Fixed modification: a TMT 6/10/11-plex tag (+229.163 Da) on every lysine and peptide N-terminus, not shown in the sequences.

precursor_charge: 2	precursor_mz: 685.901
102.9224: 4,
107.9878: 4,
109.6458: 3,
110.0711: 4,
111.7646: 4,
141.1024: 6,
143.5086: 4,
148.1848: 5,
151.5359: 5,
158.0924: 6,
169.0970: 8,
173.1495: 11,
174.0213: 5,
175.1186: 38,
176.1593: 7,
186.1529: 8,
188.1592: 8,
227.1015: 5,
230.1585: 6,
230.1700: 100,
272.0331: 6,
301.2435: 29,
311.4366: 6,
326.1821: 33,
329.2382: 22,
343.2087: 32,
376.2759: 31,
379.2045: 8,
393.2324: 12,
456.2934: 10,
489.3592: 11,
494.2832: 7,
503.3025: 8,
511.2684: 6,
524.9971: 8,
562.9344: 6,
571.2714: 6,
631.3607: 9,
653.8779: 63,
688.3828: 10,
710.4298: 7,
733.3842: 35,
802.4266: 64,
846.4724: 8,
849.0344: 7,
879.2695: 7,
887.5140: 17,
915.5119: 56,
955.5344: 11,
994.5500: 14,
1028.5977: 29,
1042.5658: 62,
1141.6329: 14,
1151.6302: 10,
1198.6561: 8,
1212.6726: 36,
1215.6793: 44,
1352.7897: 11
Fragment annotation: 175.12 = y1; 343.21 = y3; 456.29 = y4; 955.53 = y9; 1042.57 = y10; 329.24 = b1; 503.30 = b3; 631.36 = b4; 688.38 = b5; 802.43 = b6; 915.51 = b7; 1028.60 = b8; 158.09 = y1-NH3; 326.18 = y3-NH3; 301.24 = a1; 887.51 = a7; 141.10 = internal PA-CO; 169.10 = internal PA; 230.17 = cleaved tag
Match: VSSQGNLIPAR
Assignment confidence: 99%
Chemical formula: C56[13C]4H104N17[15N]O18
Theoretical neutral mass: 1369.7881 Da
Intensity explained: 55%
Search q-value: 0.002
Protein match: ADAM metallopeptidase domain 9 (ADAM9, A0A8C0N948)
Position in protein: 816-826
Organism: Canis lupus
Observed mass: 1369.787 Da
Residues whose order the peaks leave open: P9-A10

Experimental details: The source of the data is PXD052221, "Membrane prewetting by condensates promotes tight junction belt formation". This sample is of Canis lupus familiaris origin. Experimental condition: strain: MDCK-II. The enzyme used for digestion was trypsin. Instrument: Orbitrap Fusion Lumos.